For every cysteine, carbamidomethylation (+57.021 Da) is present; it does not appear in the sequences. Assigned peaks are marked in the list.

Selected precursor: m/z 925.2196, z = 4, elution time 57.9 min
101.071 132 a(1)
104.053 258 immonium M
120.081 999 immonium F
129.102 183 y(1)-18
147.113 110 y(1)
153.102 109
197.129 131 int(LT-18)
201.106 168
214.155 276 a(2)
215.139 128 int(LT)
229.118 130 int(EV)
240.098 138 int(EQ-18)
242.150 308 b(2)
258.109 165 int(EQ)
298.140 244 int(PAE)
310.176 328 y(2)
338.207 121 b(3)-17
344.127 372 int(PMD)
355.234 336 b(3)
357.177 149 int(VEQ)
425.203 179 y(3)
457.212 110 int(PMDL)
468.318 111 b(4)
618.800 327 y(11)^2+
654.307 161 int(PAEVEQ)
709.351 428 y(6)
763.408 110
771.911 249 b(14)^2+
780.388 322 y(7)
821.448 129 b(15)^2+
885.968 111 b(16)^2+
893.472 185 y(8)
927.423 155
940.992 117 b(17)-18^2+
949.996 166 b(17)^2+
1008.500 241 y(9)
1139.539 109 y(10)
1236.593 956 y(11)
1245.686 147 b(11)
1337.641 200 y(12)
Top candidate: QLLLTQADKFSPAEVEQMFALTPMDLAGNIDYK 99%
Chemical formula: C166H261N39O52S2 | Precursor mass error: +2.0 ppm | Explained intensity: 94% | Bond coverage: 18 of 32 | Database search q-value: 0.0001 | Protein match: Myosin regulatory light chain 2, atrial isoform (MYL7, Q01449) | Species: Homo sapiens | Precursor neutral mass: 3696.849 Da | Order not fixed by the main ion series: Q1-L2, T5-S11, P12-E14, M18-L21, G28-I30

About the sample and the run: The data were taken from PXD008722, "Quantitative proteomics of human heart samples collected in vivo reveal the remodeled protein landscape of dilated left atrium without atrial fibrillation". Source organism: Homo sapiens. Sample details: material: right atrium biopsy; clinical group: mitral valve regurgitation; fraction: 5. The protease here was trypsin. For these measurements the instrument was Q Exactive and fragmentation was done by HCD.